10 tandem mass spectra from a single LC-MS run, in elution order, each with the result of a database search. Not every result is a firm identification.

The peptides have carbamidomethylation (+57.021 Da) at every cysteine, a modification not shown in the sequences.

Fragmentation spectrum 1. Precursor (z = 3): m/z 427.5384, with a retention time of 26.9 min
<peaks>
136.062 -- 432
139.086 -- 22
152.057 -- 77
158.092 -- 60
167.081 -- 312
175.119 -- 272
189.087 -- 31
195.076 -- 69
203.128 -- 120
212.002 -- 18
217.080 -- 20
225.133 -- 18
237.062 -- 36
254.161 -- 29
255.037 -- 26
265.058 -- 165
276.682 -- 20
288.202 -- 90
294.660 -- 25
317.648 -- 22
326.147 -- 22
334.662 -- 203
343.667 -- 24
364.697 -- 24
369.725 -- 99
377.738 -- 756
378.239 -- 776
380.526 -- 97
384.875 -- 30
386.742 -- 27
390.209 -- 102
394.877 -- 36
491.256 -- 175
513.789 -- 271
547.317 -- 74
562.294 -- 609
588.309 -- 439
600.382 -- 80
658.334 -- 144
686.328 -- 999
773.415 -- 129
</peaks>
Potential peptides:
* SS(+79.97)PRPEGTTLR - 60%
* S(+79.97)SPRPEGTTLR - 30%
Localization is not certain.
Ions assigned (best match):
m/z 158.092: y1-NH3+
m/z 175.119: y1+
m/z 255.037: b2+
m/z 288.202: y2+
m/z 394.877: parent-H3PO4+++
m/z 513.789: y9++
m/z 547.317: y5+
m/z 773.415: y7+

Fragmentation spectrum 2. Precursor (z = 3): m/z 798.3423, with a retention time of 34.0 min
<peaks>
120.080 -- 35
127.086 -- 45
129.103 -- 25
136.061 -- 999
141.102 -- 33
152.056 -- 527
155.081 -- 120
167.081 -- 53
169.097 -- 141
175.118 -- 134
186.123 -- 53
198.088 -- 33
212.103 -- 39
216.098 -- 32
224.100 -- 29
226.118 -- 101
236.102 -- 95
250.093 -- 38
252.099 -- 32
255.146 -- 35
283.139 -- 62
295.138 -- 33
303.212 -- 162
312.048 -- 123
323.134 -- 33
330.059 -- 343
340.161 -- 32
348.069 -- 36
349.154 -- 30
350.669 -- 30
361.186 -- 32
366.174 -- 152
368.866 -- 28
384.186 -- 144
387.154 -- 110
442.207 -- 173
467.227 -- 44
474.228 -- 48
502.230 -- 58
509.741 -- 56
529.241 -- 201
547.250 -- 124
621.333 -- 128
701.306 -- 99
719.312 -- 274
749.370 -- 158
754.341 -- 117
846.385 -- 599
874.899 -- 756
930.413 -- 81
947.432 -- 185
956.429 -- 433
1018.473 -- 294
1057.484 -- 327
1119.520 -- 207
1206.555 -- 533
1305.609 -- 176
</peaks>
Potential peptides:
* TGGPAYGPSSDVSTAS(+79.97)ETESEKR - 90%
* TGGPAYGPSSDVSTASETES(+79.97)EKR - 5%
Localization is not certain.
Ions assigned (best match):
m/z 127.086: int(GP-CO)
m/z 141.102: int(PA-CO)
m/z 155.081: int(GP)
m/z 169.097: int(PA)
m/z 175.118: y1+
m/z 198.088: b3-H2O+
m/z 212.103: int(GGP)
m/z 216.098: b3+
m/z 226.118: int(GPA)
m/z 283.139: int(GGPA)
m/z 295.138: b4-H2O+
m/z 303.212: y2+
m/z 366.174: b5-H2O+
m/z 384.186: b5+
m/z 474.228: y8-H3PO4++
m/z 509.741: y9-H3PO4++
m/z 529.241: b6-H2O+
m/z 547.250: b6+
m/z 749.370: y6+
m/z 754.341: y14-H3PO4++
m/z 846.385: y16-H3PO4++
m/z 874.899: y17-H3PO4++
m/z 947.432: y8-H3PO4+
m/z 956.429: y18-H3PO4++
m/z 1018.473: y9-H3PO4+
m/z 1119.520: y10-H3PO4+
m/z 1206.555: y11-H3PO4+
m/z 1305.609: y12-H3PO4+

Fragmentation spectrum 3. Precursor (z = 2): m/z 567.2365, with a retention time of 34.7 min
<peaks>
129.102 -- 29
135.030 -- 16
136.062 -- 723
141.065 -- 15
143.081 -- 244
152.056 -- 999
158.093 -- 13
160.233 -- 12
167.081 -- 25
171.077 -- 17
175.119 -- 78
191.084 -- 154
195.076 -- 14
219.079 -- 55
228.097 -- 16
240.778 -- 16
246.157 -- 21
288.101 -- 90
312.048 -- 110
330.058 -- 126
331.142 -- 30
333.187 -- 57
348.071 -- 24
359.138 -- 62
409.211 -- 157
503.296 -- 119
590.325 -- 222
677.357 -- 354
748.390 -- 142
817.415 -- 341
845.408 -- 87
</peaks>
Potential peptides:
* SMS(+79.97)ASSGLSAR - 99%
Ions assigned:
m/z 158.093: y1-NH3+
m/z 175.119: y1+
m/z 191.084: a2+
m/z 219.079: b2+
m/z 246.157: y2+
m/z 288.101: b3-H3PO4+
m/z 333.187: y3+
m/z 359.138: b4-H3PO4+
m/z 409.211: y9-H3PO4++
m/z 503.296: y5+
m/z 590.325: y6+
m/z 677.357: y7+
m/z 748.390: y8+
m/z 817.415: y9-H3PO4+

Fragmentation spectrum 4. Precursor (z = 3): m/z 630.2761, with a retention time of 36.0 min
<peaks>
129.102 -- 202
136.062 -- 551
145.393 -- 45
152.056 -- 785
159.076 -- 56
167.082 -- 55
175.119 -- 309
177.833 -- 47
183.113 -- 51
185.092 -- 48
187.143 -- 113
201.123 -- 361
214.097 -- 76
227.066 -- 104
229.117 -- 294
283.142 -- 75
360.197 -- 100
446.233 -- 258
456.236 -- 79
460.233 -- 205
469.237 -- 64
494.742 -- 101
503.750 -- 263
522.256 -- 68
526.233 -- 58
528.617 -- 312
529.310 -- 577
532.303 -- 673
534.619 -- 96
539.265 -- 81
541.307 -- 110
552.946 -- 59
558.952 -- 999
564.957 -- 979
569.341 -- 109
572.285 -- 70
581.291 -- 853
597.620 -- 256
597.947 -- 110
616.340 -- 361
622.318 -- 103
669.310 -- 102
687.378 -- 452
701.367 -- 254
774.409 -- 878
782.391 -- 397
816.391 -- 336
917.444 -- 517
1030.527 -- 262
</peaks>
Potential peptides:
* T(+79.97)LSRCS(+79.97)LHSASPASVR - 45%
* TLS(+79.97)RCS(+79.97)LHSASPASVR - 20%
* T(+79.97)LS(+79.97)RCSLHSASPASVR - 20%
Localization is not certain.
Ions assigned (best match):
m/z 175.119: y1+
m/z 456.236: y9++
m/z 529.310: y5+
m/z 597.620: parent-H3PO4+++
m/z 616.340: y6+
m/z 687.378: y7+
m/z 774.409: y8+

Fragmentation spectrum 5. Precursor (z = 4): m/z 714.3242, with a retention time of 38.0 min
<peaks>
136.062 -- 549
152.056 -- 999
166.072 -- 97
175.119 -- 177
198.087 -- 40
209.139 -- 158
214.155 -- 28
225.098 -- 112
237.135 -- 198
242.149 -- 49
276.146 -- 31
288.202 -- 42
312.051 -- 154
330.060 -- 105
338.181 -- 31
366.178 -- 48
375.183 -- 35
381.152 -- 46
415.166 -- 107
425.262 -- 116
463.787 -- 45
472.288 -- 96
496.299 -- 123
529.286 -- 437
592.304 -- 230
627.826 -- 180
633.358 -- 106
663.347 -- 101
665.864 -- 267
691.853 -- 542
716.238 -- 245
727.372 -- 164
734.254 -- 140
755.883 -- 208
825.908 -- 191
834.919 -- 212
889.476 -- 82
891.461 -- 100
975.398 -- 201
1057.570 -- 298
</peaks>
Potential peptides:
* SHSS(+79.97)PASLQLGTGAGAAGS(+79.97)PAQQHAHLR - 70%
* SHS(+79.97)SPASLQLGTGAGAAGS(+79.97)PAQQHAHLR - 20%
Localization is not certain.
Ions assigned (best match):
m/z 175.119: y1+
m/z 214.155: int(LQ-CO)
m/z 225.098: b2+
m/z 242.149: int(LQ)
m/z 288.202: y2+
m/z 375.183: b8-H3PO4++
m/z 381.152: b4-H3PO4+
m/z 415.166: b8-H2O++
m/z 425.262: y3+
m/z 496.299: y4+
m/z 529.286: y9++
m/z 592.304: y11-H3PO4++
m/z 627.826: y12-H3PO4++
m/z 633.358: y5+
m/z 663.347: y13-H3PO4++
m/z 691.853: y14-H3PO4++
m/z 716.238: b7-H2O+
m/z 727.372: y15-H3PO4++
m/z 734.254: b7+
m/z 755.883: y16-H3PO4++
m/z 834.919: y18-H3PO4++
m/z 889.476: y7+
m/z 891.461: y19-H3PO4++
m/z 975.398: b9+
m/z 1057.570: y9+

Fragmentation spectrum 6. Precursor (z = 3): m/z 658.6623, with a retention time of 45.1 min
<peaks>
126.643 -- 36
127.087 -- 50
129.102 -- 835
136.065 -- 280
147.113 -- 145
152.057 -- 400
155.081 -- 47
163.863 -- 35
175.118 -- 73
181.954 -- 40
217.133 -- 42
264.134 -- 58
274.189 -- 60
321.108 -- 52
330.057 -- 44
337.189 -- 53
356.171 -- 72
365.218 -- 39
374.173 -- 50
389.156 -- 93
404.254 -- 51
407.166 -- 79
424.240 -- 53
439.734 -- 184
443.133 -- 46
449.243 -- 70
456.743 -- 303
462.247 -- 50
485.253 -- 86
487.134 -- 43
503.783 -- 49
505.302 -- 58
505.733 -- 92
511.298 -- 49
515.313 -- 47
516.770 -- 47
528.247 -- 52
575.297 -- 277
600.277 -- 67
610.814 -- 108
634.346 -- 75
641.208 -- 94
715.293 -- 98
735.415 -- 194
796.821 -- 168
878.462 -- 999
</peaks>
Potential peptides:
* EAHS(+79.97)PGPLVKPFETASVK - 90%
Ions assigned:
m/z 129.102: y1-H2O+
m/z 147.113: y1+
m/z 321.108: b6-H2O++
m/z 365.218: int(PGPL)
m/z 374.173: int(PFE)
m/z 404.254: y4+
m/z 407.166: b4-H3PO4+
m/z 439.734: y8++
m/z 487.134: b4-H2O+
m/z 503.783: y9++
m/z 505.302: y5+
m/z 634.346: y6+
m/z 641.208: b6-H2O+
m/z 735.415: y14++
m/z 878.462: y8+

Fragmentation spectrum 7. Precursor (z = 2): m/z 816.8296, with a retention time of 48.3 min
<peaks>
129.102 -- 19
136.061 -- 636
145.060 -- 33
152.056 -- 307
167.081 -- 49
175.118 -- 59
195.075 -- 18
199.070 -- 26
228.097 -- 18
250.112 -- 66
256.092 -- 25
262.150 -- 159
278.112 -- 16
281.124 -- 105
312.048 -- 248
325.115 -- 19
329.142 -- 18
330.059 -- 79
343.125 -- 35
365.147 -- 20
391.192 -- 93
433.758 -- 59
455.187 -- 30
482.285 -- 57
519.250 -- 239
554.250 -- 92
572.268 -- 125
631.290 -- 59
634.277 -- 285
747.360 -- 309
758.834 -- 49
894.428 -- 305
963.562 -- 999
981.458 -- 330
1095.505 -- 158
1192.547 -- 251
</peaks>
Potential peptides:
* GSES(+79.97)PNSFLDQESR - 99%
Ions assigned:
m/z 145.060: b2+
m/z 175.118: y1+
m/z 256.092: b3-H2O+
m/z 262.150: y2+
m/z 343.125: b4-H3PO4+
m/z 391.192: y3+
m/z 519.250: y4+
m/z 631.290: y11-H3PO4++
m/z 634.277: y5+
m/z 747.360: y6+
m/z 894.428: y7+
m/z 981.458: y8+
m/z 1095.505: y9+
m/z 1192.547: y10+

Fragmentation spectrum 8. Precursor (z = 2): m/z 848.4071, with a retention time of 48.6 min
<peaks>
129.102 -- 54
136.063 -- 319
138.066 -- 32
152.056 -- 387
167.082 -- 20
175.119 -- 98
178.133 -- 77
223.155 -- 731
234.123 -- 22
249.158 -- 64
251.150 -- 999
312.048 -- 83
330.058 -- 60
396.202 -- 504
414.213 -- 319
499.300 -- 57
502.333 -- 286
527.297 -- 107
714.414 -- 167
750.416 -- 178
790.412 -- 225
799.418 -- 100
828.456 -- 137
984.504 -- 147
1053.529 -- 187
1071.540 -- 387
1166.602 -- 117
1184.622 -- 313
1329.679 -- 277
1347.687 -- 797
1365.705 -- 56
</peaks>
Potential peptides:
* HLYISSS(+79.97)NPDLITR - 60%
* HLYISS(+79.97)SNPDLITR - 35%
Localization is not certain.
Ions assigned (best match):
m/z 175.119: y1+
m/z 223.155: a2+
m/z 251.150: b2+
m/z 396.202: b3-H2O+
m/z 414.213: b3+
m/z 499.300: a4+
m/z 502.333: y4+
m/z 527.297: b4+
m/z 714.414: y6+
m/z 799.418: parent-H3PO4++
m/z 828.456: y7+
m/z 984.504: y9-H3PO4+
m/z 1071.540: y10-H3PO4+
m/z 1184.622: y11-H3PO4+
m/z 1347.687: y12-H3PO4+

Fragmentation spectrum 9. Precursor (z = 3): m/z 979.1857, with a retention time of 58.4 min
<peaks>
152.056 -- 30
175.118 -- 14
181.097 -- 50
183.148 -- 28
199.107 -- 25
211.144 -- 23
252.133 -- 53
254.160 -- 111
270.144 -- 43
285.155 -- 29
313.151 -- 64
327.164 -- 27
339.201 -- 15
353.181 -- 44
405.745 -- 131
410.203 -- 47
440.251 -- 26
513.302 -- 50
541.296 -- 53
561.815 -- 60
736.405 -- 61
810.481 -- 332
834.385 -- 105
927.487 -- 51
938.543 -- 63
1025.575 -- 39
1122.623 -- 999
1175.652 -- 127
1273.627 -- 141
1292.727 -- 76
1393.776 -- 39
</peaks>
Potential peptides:
* RPAS(+79.97)TAGLPTAGLPTATGLPSGAPPGVATIR - 60%
* RPAST(+79.97)AGLPTAGLPTATGLPSGAPPGVATIR - 30%
Localization is not certain.
Ions assigned (best match):
m/z 175.118: y1+
m/z 181.097: int(PT-H2O)
m/z 183.148: int(LP-CO)
m/z 199.107: int(PT)
m/z 211.144: int(LP)
m/z 252.133: int(PPG)
m/z 254.160: b2+
m/z 270.144: int(PTA)
m/z 313.151: int(PSGA)
m/z 327.164: int(PTAG)
m/z 339.201: int(AGLP)
m/z 405.745: y8++
m/z 410.203: int(PSGAP)
m/z 440.251: int(PTAGL)
m/z 541.296: int(PTATGL)
m/z 561.815: y12++
m/z 736.405: b8-H3PO4+
m/z 810.481: y8+
m/z 834.385: b8+
m/z 938.543: y10+
m/z 1025.575: y11+
m/z 1122.623: y12+
m/z 1175.652: b13-H3PO4+
m/z 1273.627: b13+
m/z 1292.727: y14+
m/z 1393.776: y15+

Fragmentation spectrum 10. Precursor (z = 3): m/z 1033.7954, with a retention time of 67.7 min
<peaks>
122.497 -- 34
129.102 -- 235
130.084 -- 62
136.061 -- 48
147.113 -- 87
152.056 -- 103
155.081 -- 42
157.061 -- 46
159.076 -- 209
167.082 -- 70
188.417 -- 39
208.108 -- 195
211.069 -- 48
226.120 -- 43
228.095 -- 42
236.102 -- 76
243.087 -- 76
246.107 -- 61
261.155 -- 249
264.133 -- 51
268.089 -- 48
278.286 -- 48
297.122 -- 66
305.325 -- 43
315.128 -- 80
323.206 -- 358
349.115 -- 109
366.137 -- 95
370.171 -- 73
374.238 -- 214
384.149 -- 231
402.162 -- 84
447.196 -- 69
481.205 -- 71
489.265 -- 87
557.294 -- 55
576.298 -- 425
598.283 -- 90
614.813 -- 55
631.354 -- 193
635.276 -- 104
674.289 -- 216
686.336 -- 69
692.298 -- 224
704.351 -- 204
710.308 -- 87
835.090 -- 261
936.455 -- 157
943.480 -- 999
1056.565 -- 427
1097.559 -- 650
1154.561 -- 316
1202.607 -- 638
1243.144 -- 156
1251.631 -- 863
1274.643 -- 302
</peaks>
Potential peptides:
* TGSSS(+79.97)PPGGPPKPGSQLDSMLGS(+79.97)LQSDLNK - 75%
* TGSS(+79.97)SPPGGPPKPGSQLDSMLGS(+79.97)LQSDLNK - 10%
* TGS(+79.97)SSPPGGPPKPGSQLDSMLGS(+79.97)LQSDLNK - 5%
Localization is not certain.
Ions assigned (best match):
m/z 129.102: y1-H2O+
m/z 130.084: y1-NH3+
m/z 147.113: y1+
m/z 155.081: int(PG)
m/z 159.076: b2+
m/z 228.095: b3-H2O+
m/z 246.107: b3+
m/z 261.155: y2+
m/z 315.128: b4-H2O+
m/z 323.206: int(PPK)
m/z 370.171: int(PGSQ)
m/z 374.238: y3+
m/z 402.162: b5-H3PO4+
m/z 489.265: y4+
m/z 576.298: y5+
m/z 598.283: int(PGSQLD)
m/z 686.336: y6-H2O+
m/z 704.351: y6+
m/z 710.308: b9-H3PO4+
m/z 936.455: y18-H3PO4++
m/z 943.480: y9-H3PO4+
m/z 1056.565: y10-H3PO4+
m/z 1097.559: y21-H3PO4++
m/z 1251.631: y25-H3PO4++
m/z 1274.643: y12-H3PO4+

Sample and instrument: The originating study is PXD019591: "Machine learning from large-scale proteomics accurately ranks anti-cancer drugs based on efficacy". The sample is from Homo sapiens. Sample conditions: material: cancer cell line. Enzymatic digestion was performed using trypsin. Instrument = Q Exactive Plus.